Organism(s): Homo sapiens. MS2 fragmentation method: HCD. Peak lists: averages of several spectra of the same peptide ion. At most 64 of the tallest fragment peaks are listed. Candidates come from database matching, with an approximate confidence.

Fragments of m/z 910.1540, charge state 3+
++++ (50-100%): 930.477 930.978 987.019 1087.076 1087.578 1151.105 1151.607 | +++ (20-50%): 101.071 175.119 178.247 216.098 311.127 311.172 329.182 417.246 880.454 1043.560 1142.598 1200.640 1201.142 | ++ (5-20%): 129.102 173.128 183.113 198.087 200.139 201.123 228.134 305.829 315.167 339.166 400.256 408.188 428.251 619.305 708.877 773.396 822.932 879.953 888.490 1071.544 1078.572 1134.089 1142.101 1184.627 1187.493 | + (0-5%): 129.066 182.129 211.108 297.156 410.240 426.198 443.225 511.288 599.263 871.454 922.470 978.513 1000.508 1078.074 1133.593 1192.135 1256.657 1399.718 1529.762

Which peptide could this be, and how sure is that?
LSQVQSLITNVESQLAEIRSDLER
Confidence: 99%

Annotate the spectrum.
101.071 imm. Q | 173.128 a2 | 175.119 y1 | 183.113 b2-H2O | 198.087 internal-SQ-H2O | 200.139 internal-QV-CO | 201.123 b2 | 216.098 internal-SQ | 228.134 internal-QV | 297.156 internal-SQV-H2O | 311.172 b3-H2O | 315.167 internal-SQV | 329.182 b3 | 400.256 a4 | 410.240 b4-H2O | 417.246 y3 | 428.251 b4 | 443.225 internal-SQVQ | 619.305 y5 | 708.877 y12 2+ | 773.396 y13 2+ | 822.932 y14 2+ | 879.953 y15 2+ | 880.454 y15 2+ M+1 | 888.490 y7 | 930.477 y16 2+ | 930.978 y16 2+ M+1 | 978.513 y17-NH3 2+ | 987.019 y17 2+ | 1000.508 y8-NH3 | 1043.560 y18 2+ | 1071.544 y9-NH3 | 1078.074 y19-H2O 2+ | 1078.572 y19-NH3 2+ | 1087.076 y19 2+ | 1087.578 y19 2+ M+1 | 1142.101 y20-H2O 2+ | 1142.598 y20-NH3 2+ | 1151.105 y20 2+ | 1151.607 y20 2+ M+1 | 1184.627 y10-NH3 | 1192.135 y21-NH3 2+ | 1200.640 y21 2+ | 1201.142 y21 2+ M+1

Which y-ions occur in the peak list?
y1, y3, y5, y7, y12, y13, y14, y15, y16, y17, y18, y19, y20 and y21.